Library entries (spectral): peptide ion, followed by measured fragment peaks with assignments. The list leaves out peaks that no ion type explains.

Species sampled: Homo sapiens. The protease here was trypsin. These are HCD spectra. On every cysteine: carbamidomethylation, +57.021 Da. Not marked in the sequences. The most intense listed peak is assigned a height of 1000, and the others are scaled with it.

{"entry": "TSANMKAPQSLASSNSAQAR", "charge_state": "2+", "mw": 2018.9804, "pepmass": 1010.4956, "x": [171.0760, 186.0874, 189.0873, 242.1128, 260.1432, 374.1664, 487.1973, 488.1835, 505.2064, 616.2792, 633.3023, 646.3207, 686.3284, 704.3392, 733.3575, 758.3986, 820.3875, 891.4260, 1004.5096, 1091.5454, 1299.6230, 1316.6525, 1387.6912], "relInt": [26, 27, 21, 23, 28, 76, 85, 91, 173, 31, 26, 21, 214, 353, 61, 32, 124, 163, 51, 80, 53, 1000, 429], "ion": ["b2-H2O", "internal-AN", "b2", "b3-H2O", "internal-MK", "b4", "b5-H2O", "b5-NH3", "b5", "b6-NH3", "b6", "y6", "b7-H2O", "b7", "y7", "y15^2+", "y8", "y9", "y10", "y11", "y13-NH3", "y13", "y14"]}
Posterior probability: 0.99

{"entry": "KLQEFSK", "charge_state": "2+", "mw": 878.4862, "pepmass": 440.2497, "x": [120.0808, 129.1021, 130.0861, 147.1125, 216.1340, 224.1747, 225.1593, 234.1442, 242.1493, 242.1857, 258.1078, 352.2327, 353.2172, 370.2443, 371.1916, 381.2128, 405.1758, 431.2454, 431.7361, 482.2598, 499.2856, 510.2549, 518.2621, 618.3575, 620.3030, 621.2879, 629.3306, 638.3131, 646.3588, 715.3747, 716.3654, 733.3871, 751.3962], "relInt": [71, 874, 147, 192, 105, 54, 51, 209, 78, 37, 62, 29, 43, 41, 106, 219, 75, 70, 701, 73, 66, 192, 43, 33, 167, 262, 37, 490, 62, 48, 67, 124, 1000], "ion": ["F immonium", "y1-H2O", "y1-NH3", "y1", "y2-H2O", "b2-H2O", "b2-NH3", "y2", "internal-LQ", "b2", "internal-QE", "b3-H2O", "b3-NH3", "b3", "internal-LQE", "y3", "internal-QEF", "precursor-H2O^2+", "precursor-NH3^2+", "b4-NH3", "b4", "y4", "internal-LQEF", "a5", "y5-H2O", "y5-NH3", "b5-NH3", "y5", "b5", "b6-H2O", "b6-NH3", "b6", "y6"]}
Posterior probability: 0.99